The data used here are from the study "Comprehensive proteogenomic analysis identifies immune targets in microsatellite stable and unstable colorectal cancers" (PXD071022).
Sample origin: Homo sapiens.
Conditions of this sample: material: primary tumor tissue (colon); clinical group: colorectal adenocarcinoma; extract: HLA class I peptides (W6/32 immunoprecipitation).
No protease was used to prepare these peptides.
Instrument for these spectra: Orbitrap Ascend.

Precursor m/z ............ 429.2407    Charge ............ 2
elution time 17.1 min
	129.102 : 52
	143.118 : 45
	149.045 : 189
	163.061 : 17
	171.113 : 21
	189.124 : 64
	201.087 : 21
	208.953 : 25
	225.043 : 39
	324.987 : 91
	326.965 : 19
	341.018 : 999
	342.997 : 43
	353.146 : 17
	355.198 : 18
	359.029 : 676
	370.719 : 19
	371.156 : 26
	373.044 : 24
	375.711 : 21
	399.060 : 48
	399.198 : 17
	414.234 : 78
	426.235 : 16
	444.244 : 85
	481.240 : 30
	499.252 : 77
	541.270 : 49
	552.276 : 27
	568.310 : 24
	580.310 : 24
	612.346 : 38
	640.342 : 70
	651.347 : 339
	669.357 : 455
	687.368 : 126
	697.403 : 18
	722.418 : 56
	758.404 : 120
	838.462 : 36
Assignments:
669.357  b7
651.347  b7-18
687.368  y7
758.404  y8
444.244  y5
414.234  b4
189.124  y2
143.118  a2
371.156  internal-DPGT
568.310  b6
171.113  b2
375.711  b8-18^2
355.198  internal-PGTV
426.235  y5-18
Top hit: VAKDPGTVA (confidence 99%)
Formula: C37H64N10O13
Monoisotopic mass: 856.4654 Da
Precursor mass error: +1.6 ppm
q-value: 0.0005
Observed mass: 856.467 Da